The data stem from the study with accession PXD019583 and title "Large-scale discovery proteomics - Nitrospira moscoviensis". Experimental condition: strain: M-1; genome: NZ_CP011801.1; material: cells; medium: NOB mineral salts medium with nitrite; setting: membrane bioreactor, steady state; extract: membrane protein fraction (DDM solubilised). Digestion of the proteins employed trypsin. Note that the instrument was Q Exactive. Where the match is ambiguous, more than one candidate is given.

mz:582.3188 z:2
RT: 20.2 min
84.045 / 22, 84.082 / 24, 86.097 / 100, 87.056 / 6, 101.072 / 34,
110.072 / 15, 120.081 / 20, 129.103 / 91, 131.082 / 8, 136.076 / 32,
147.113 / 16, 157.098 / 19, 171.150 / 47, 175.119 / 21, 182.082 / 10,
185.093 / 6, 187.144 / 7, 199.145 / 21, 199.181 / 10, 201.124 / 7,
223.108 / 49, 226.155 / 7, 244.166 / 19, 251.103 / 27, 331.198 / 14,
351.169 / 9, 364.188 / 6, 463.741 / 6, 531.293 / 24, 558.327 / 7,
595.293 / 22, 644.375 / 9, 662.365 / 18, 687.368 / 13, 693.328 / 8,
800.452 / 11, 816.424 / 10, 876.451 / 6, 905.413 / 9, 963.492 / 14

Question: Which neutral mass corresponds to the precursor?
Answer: Computed: 1162.623 Da. Method: (m/z − 1.00728) × 2.

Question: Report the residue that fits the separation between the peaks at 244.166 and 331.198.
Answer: Delta = 87.032; match: serine (S) (residue mass 87.032).

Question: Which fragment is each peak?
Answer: 147.11 = y(1) +K; 244.17 = y(2) +P; 331.20 = y(3) +S; 558.33 = y(6) +AGV; 687.37 = y(7) +E; 800.45 = y(8) +I; 251.10 = b(2) +SY; 364.19 = b(3) +L; 129.10 = y(1)-H2O; 226.16 = y(2)-H2O; 223.11 = a(2); 84.05 = imm E-H2O; 84.08 = imm K-NH3; 86.10 = imm L/I; 136.08 = imm Y

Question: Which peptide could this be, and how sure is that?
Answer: SYLIEAGVSPK
Confidence: 99%